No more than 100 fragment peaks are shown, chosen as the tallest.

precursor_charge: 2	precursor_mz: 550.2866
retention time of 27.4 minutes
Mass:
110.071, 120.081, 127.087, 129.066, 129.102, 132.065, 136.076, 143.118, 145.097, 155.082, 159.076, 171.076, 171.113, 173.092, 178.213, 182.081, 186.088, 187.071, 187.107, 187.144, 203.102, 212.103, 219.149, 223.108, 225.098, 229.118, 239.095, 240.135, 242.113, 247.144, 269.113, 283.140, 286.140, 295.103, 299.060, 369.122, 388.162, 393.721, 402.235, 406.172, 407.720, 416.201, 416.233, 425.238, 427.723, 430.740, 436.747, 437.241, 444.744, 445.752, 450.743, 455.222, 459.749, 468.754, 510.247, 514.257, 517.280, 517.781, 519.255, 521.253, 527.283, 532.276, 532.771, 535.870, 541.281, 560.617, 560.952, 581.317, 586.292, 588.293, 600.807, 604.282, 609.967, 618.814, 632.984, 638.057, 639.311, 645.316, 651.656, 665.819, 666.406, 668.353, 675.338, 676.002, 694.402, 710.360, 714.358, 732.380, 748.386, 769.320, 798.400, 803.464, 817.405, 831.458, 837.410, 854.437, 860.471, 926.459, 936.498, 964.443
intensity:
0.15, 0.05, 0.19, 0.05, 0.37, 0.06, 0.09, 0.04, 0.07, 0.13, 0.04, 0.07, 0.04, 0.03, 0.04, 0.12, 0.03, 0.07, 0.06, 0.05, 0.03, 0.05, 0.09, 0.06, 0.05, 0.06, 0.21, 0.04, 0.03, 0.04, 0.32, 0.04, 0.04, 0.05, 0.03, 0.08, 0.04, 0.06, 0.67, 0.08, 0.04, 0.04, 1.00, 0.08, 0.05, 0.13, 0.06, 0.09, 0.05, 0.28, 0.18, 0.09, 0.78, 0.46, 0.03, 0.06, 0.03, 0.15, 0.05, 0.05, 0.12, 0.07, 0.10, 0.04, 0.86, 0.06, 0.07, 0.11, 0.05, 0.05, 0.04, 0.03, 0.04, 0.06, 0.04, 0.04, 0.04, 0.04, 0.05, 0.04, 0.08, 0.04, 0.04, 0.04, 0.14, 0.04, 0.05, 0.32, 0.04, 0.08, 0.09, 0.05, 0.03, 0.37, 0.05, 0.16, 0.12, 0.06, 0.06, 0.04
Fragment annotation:
| m/z | ion |
|---|---|
| 110.071 | immonium H |
| 136.076 | immonium Y |
| 182.081 | y1 |
| 212.103 | a2 |
| 225.098 | internal HS |
| 269.113 | y2 |
| 388.162 | y3-H2O |
| 406.172 | y3 |
| 407.720 | b7-NH3++ |
| 416.233 | b7++ |
| 430.740 | y7++ |
| 450.743 | b8-H2O++ |
| 459.749 | b8++ |
| 519.255 | y4 |
| 541.281 | parent-H2O++ |
| 581.317 | b5 |
| 666.406 | a6 |
| 694.402 | b6 |
| 732.380 | y6 |
| 803.464 | a7 |
| 831.458 | b7 |
| 860.471 | y7 |
Best match: (-17.03)-QQKGRLHSY
Confidence: very strong
Formula: C48H74N16O14
Error: +1.5 ppm
Explained intensity: 45%
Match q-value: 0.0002
From protein: Lipid transferase CIDEB (CIDEB, Q9UHD4)
Protein positions: 211-219
Protein's organism: Homo sapiens
Precursor neutral mass: 1098.559 Da
Order not fixed by the main ion series: Q1-Q2, G4-R5

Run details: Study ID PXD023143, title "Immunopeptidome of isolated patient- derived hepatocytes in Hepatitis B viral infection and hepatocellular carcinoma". The biological source of the sample is Homo sapiens. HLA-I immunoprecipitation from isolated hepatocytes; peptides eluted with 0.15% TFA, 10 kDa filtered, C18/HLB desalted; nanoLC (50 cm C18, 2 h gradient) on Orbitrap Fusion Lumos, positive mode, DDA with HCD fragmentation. Recorded for this sample: extract: HLA-I bound peptides (immunoprecipitation). The workflow contained no protease digestion step. Note that the data were acquired on Orbitrap Fusion Lumos with HCD fragmentation.